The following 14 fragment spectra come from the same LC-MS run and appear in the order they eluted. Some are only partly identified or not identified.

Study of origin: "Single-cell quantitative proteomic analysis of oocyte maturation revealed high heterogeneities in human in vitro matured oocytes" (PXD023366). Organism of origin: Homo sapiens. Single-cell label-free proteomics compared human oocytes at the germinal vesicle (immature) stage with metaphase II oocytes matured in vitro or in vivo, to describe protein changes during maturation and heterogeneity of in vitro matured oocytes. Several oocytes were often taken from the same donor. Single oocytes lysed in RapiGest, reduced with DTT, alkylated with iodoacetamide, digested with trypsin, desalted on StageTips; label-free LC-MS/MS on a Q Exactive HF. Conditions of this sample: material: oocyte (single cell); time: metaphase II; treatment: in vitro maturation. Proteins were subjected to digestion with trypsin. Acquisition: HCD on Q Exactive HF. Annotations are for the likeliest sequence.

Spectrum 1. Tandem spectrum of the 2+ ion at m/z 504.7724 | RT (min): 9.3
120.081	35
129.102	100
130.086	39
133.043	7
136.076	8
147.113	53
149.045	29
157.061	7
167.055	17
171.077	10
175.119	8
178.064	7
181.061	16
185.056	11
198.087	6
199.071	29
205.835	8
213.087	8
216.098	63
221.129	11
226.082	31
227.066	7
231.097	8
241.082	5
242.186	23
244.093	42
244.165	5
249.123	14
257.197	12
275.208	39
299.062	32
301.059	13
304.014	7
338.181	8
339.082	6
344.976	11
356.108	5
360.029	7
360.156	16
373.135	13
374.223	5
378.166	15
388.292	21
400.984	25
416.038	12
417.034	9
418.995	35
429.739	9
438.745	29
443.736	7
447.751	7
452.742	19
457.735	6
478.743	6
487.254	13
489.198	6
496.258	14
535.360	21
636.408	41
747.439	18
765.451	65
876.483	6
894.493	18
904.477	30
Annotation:
120.081 → immonium F
129.102 → y1-H2O
130.086 → y1-NH3
147.113 → y1
213.087 → ET-H2O internal
216.098 → a2
221.129 → TF-CO internal
226.082 → b2-H2O
227.066 → b2-NH3
231.097 → ET internal
242.186 → LK internal
244.093 → b2
249.123 → TF internal
257.197 → y2-H2O
275.208 → y2
356.108 → b3-NH3
360.156 → ETF-H2O internal
373.135 → b3
374.223 → y6-H2O++
378.166 → ETF internal
388.292 → y3
438.745 → y7-H2O++
447.751 → y7++
496.258 → p-NH3++
535.360 → y4
636.408 → y5
747.439 → y6-H2O
765.451 → y6
876.483 → y7-H2O
894.493 → y7
Call: NEETFLKK
Conf.: 99%
Other candidates: nothing close
Error: +1.5 ppm; Bonds covered: 7 of 7; Residues whose order the peaks leave open: none

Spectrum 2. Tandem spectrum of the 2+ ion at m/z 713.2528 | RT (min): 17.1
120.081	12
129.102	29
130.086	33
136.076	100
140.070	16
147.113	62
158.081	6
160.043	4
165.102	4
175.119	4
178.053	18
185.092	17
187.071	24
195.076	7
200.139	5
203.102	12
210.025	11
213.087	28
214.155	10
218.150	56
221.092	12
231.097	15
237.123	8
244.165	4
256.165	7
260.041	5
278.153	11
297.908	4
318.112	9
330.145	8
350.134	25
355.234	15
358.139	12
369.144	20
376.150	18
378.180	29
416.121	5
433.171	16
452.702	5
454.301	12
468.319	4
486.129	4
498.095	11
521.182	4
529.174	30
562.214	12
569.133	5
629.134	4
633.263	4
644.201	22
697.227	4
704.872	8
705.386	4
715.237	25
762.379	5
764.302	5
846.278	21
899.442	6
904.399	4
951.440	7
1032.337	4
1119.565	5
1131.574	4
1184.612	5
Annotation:
129.102 → y1-H2O
130.086 → y1-NH3
136.076 → immonium Y
147.113 → y1
187.071 → GE internal
200.139 → y2-H2O
203.102 → a2
213.087 → b2-H2O
218.150 → y2
221.092 → YG internal
231.097 → b2
318.112 → GEM internal
350.134 → YGE internal
376.150 → b3-H2O
378.180 → y3
433.171 → b4-H2O
498.095 → ADC(+47.98)C(+57.02) internal
529.174 → y4
562.214 → b5-H2O
644.201 → y5
697.227 → y6-H2O
715.237 → y6
846.278 → y7
1032.337 → y9
Call: ETYGEMADC(+47.98)C(+57.02)AK
Conf.: 90%
Other candidates: nothing close
Error: +1.1 ppm; Bonds covered: 9 of 11; Residues whose order the peaks leave open: E1-T2, G4-E5

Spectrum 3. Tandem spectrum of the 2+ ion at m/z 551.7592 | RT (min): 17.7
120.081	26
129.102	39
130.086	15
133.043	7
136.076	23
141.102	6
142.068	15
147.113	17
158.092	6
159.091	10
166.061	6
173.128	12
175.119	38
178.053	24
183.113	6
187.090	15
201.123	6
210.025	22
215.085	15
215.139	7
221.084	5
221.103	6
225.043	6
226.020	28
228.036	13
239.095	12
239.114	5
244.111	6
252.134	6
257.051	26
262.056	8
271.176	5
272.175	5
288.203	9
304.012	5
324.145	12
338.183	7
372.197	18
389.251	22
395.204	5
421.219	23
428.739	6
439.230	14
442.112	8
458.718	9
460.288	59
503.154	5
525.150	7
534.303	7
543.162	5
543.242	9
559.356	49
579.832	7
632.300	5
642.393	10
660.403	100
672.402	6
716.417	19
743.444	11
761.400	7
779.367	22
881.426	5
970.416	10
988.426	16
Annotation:
120.081 → immonium F
158.092 → y1-NH3
159.091 → immonium W
175.119 → y1
252.134 → y4++
324.145 → b2
458.718 → y7++
543.242 → p-NH3++
632.300 → y5
779.367 → y6
Call: WHFEVNDR
Conf.: 85%
Other candidates: nothing close
Error: +4.2 ppm; Bonds covered: 5 of 7; Residues whose order the peaks leave open: V5-D7

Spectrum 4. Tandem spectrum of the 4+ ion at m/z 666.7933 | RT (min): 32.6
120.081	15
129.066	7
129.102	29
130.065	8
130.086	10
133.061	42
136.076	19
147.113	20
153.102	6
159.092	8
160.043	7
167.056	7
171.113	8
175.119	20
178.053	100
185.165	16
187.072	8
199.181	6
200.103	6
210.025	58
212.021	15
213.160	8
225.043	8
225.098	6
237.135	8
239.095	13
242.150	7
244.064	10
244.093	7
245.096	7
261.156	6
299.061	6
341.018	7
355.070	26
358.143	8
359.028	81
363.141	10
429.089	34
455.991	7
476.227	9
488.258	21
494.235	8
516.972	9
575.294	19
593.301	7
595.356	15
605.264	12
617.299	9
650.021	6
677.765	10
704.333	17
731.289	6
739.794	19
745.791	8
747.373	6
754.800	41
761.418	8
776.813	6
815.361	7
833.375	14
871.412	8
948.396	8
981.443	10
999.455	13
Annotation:
136.076 → immonium Y
175.119 → y1
187.072 → b2
244.093 → b3
363.141 → b4-H2O
476.227 → b5-H2O
488.258 → y4
494.235 → b5
575.294 → b6-H2O
593.301 → b6
617.299 → y5
677.765 → y12++
704.333 → y6
776.813 → y14++
815.361 → y7-H2O
833.375 → y7
981.443 → b9-H2O
999.455 → b9
Call: EGGHIVYDQLPTPSSPDESENQAR with a calcium ion in place of two protons (+37.947 Da); the site is not settled
Conf.: 90%
Other candidates: nothing close

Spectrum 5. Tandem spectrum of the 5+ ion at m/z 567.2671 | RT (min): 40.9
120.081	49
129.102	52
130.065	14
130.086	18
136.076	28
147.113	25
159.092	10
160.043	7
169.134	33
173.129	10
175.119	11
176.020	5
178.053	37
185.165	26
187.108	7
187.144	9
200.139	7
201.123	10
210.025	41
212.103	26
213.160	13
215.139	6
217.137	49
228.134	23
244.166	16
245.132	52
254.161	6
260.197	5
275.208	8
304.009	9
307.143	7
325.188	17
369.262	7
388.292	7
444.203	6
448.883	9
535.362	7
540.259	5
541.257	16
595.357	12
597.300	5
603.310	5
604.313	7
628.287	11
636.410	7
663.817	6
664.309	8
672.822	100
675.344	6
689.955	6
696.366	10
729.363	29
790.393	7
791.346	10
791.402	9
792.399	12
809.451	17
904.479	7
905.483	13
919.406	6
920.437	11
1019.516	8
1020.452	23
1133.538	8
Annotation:
120.081 → immonium F
129.102 → y1-H2O
130.086 → y1-NH3
147.113 → y1
185.165 → a2
213.160 → b2
275.208 → y2
369.262 → b3
388.292 → y3
535.362 → y4
595.357 → b5
636.410 → y5
689.955 → b17+++
809.451 → b7
Call: LVRPEVDVM(+15.99)C(+57.02)TAFHDNEETFLKK plus a calcium ion in place of two protons (+37.947 Da), site not determined
Conf.: 40%
Other candidates: nothing close

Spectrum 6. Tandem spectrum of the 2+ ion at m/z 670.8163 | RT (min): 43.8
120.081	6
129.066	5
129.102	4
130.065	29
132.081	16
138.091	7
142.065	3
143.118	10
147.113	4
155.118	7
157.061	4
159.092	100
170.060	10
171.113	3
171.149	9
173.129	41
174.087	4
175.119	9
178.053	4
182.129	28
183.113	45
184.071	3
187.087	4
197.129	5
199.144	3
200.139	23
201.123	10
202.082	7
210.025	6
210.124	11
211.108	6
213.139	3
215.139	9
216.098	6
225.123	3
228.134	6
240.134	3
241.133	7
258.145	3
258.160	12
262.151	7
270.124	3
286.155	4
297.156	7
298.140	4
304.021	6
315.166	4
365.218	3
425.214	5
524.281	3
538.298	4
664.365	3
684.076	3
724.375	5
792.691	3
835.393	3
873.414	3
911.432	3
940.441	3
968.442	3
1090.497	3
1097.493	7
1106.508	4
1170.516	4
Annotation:
159.092 → immonium W
175.119 → y1
215.139 → a2
225.123 → b2-H2O
262.151 → y2
425.214 → y3
538.298 → y4
724.375 → y5
968.442 → y7
1097.493 → y8
Call: EIEDEWLYSR picked at isotope +1
Conf.: 90%
Other candidates: nothing close
Bonds covered: 7 of 9; Residues whose order the peaks leave open: E1-I2, D4-E5

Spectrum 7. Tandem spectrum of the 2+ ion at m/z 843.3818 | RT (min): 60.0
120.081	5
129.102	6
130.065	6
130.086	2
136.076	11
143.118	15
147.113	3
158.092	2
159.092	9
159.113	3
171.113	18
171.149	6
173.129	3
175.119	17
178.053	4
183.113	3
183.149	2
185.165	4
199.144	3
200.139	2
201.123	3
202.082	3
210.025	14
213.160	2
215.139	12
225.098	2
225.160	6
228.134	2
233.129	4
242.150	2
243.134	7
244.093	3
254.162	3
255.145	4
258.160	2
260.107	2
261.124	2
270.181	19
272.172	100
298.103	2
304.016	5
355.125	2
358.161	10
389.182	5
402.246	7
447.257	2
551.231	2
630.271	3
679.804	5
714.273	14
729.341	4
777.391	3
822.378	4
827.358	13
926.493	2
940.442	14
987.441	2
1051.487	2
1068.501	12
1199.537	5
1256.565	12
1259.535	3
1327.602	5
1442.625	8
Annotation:
129.102 → y1-H2O
130.086 → y1-NH3
147.113 → y1
215.139 → a2
243.134 → b2
358.161 → b3
1259.535 → b11-CH4SO
1327.602 → y11
1442.625 → y12
Call: LEDLDTC(+57.02)MM(+15.99)TPKSK picked at isotope +1
Conf.: 15%
Other candidates: LEDLDTC(+57.02)M(+15.99)MTPKSK picked at isotope +1, probability 10%

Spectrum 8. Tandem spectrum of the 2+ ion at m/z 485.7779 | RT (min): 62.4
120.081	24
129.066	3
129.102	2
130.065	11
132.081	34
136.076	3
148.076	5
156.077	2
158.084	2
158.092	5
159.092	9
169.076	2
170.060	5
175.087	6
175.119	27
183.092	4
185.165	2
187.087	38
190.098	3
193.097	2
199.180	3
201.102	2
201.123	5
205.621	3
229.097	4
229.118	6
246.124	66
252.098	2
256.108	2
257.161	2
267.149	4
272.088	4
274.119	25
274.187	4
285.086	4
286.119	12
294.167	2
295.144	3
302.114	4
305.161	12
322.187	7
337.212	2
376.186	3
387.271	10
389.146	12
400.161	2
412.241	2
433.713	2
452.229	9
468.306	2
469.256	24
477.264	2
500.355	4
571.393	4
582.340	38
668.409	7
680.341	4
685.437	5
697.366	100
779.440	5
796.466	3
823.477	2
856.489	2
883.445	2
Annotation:
136.076 → immonium Y
158.092 → y1-NH3
175.119 → y1
257.161 → y2-NH3
274.187 → y2
387.271 → y3
477.264 → p-NH3++
500.355 → y4
680.341 → b5-NH3
697.366 → b5
Call: YRELLVR + a sodium ion in place of a proton (+21.982 Da) (site open)
Conf.: 75%
Other candidates: PYKIFFR, probability 10%

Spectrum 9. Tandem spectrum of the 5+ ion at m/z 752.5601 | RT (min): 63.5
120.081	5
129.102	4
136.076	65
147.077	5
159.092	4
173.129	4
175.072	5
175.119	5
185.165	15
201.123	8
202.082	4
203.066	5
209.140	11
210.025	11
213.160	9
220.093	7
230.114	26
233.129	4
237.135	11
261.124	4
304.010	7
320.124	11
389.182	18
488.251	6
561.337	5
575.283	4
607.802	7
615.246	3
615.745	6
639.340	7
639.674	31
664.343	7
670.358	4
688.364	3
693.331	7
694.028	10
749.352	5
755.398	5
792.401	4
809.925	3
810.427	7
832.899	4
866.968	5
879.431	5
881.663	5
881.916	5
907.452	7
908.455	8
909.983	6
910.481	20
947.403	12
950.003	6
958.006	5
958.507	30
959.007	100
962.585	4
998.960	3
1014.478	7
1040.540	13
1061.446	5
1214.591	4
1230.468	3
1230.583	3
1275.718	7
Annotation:
175.119 → y1
209.140 → a2
237.135 → b2
607.802 → y11++
664.343 → y12++
693.331 → b7
755.398 → y6
792.401 → b8
832.899 → b17++
1014.478 → y9
1214.591 → y11
Call: HVGDLGNVTADKDGVADVSIEDSVISLSGDHC(+57.02)IIGR plus a calcium ion in place of two protons (+37.947 Da), site not determined
Conf.: 40%
Other candidates: nothing close

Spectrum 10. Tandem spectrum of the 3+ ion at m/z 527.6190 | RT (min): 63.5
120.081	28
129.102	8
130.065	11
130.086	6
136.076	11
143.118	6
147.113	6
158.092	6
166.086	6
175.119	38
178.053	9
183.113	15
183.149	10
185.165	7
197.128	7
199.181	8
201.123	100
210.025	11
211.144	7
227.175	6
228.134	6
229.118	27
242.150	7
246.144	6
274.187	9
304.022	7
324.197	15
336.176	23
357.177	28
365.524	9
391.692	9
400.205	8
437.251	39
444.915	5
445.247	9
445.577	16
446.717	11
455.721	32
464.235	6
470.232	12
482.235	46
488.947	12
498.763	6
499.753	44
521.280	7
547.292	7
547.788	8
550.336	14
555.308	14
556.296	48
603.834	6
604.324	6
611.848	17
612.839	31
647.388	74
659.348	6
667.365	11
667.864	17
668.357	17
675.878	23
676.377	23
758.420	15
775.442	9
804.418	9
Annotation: no assignments
Call: not identified

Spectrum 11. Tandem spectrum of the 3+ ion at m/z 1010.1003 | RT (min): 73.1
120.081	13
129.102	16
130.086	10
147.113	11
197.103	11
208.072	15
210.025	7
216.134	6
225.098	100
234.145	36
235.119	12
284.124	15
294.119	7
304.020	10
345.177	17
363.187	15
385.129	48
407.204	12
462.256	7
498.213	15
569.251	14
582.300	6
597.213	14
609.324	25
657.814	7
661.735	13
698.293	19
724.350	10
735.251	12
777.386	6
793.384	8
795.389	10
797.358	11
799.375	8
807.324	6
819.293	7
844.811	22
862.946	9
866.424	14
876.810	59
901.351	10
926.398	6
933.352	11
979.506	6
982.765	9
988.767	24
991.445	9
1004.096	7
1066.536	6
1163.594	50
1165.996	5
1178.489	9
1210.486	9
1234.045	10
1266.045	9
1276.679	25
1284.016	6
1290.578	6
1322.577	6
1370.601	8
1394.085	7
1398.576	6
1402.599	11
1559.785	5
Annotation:
120.081 → immonium F
129.102 → y1-H2O
130.086 → y1-NH3
147.113 → y1
197.103 → a2
216.134 → y2-H2O
225.098 → b2
234.145 → y2
284.124 → PAD internal
345.177 → y3-H2O
363.187 → y3
385.129 → b3
462.256 → y4
498.213 → b4
569.251 → b5
582.300 → y11++
609.324 → y5
661.735 → b11++
698.293 → b6
724.350 → y6
735.251 → b12++
795.389 → y7
797.358 → b7
819.293 → b14++
866.424 → y8
876.810 → b15++
926.398 → b8
933.352 → b16++
979.506 → y9
988.767 → p-CH4SO+++
1004.096 → p-H2O+++
1066.536 → y10
1163.594 → y11
1165.996 → y21++
1210.486 → b22++
1234.045 → y23-CH4SO++
1266.045 → y23++
1276.679 → y12
1284.016 → b23++
1290.578 → y24-CH4SO++
1322.577 → y24++
1370.601 → y25-CH4SO++
1394.085 → y25-NH3++
1402.599 → y25++
1559.785 → y15
Call: SHC(+57.02)IAEVENDEM(+15.99)PADLPSLAADFVESK with a calcium ion in place of two protons (+37.947 Da); the site is not settled
Conf.: 90%
Other candidates: nothing close

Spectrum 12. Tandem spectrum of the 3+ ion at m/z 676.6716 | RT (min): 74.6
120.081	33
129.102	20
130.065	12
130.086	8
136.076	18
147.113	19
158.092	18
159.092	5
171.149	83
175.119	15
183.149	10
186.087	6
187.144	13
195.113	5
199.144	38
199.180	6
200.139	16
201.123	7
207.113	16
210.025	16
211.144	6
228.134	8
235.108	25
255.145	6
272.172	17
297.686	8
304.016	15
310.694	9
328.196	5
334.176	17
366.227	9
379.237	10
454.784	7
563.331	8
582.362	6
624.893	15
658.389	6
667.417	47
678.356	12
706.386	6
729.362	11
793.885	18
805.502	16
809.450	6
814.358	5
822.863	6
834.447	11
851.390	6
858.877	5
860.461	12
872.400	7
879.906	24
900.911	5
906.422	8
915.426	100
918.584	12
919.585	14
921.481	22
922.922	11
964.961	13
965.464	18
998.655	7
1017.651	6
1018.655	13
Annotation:
120.081 → immonium F
136.076 → immonium Y
158.092 → y1-NH3
159.092 → immonium W
171.149 → a2
175.119 → y1
183.149 → IP-CO internal
199.144 → b2
211.144 → IP internal
228.134 → VAG internal
255.145 → y2-NH3
272.172 → y2
706.386 → y6
793.885 → y13++
851.390 → y14++
860.461 → y8
879.906 → y15++
906.422 → y16-H2O++
915.426 → y16++
964.961 → y17++
965.464 → y17++ isotope
Call: VVAGDEWLFEGPGTYIPR with a sodium ion in place of a proton (+21.982 Da) (unlocalised)
Conf.: 90%
Other candidates: nothing close

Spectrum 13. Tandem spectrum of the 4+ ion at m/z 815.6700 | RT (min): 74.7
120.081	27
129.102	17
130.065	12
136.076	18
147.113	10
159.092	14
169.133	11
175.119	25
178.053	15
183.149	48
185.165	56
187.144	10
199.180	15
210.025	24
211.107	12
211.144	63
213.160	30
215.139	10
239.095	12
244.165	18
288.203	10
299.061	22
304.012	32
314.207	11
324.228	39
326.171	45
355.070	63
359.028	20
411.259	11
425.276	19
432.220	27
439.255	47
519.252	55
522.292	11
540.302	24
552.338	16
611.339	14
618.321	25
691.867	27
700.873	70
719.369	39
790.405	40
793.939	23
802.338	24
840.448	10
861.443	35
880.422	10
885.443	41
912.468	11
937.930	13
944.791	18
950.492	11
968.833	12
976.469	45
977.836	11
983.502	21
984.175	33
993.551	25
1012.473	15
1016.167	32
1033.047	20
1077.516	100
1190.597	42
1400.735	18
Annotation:
129.102 → y1-H2O
147.113 → y1
187.144 → a2
215.139 → b2
861.443 → b22+++
1033.047 → b18++
Call: LTDKPPLLIQDEDSTRIERVM(+15.99)DN(+0.98)NTTVK picked at isotope +1
Conf.: 25%
Other candidates: LTDKPPLLIQDEDSTRIERVM(+15.99)DNN(+0.98)TTVK picked at isotope +1, probability 20%; LTDKPPLLIQDEDSTRIERVM(+15.99)DNNTTVK picked at isotope +2, probability 5%

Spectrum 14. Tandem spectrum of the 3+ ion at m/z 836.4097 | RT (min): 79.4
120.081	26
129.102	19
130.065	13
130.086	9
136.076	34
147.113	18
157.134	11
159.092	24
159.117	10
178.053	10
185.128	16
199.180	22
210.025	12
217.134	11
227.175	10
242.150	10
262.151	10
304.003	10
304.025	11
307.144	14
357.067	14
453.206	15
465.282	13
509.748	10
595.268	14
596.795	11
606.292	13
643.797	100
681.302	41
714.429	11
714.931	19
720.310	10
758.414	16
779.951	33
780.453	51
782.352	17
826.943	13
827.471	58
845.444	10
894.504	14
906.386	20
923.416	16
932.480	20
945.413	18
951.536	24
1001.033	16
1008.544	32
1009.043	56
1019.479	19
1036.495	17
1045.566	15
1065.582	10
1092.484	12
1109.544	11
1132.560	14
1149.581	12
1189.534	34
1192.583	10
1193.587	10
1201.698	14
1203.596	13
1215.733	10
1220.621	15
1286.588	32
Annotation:
120.081 → immonium F
129.102 → y1-H2O
130.086 → y1-NH3
136.076 → immonium Y
147.113 → y1
157.134 → IA-CO internal
159.092 → immonium W
185.128 → IA internal
199.180 → II-CO internal
227.175 → II internal
242.150 → b2
307.144 → y2
453.206 → b7-H2O++
509.748 → b8-H2O++
595.268 → y9++
606.292 → PPFYT internal
643.797 → y10++
681.302 → y5
720.310 → b6-NH3
782.352 → y6
906.386 → b7-NH3
923.416 → b7
945.413 → y7
1019.479 → b8-NH3
1036.495 → b8
1092.484 → y8
1132.560 → b9-NH3
1149.581 → b9
1189.534 → y9
1203.596 → b10-NH3
1220.621 → b10
1286.588 → y10
Call: QLGWDHWIIAPPFYTPNYC(+57.02)K picked at isotope +1
Conf.: 99%
Other candidates: nothing close
Bonds covered: 12 of 19; Residues whose order the peaks leave open: Q1-L2, G3-W7, P16-Y18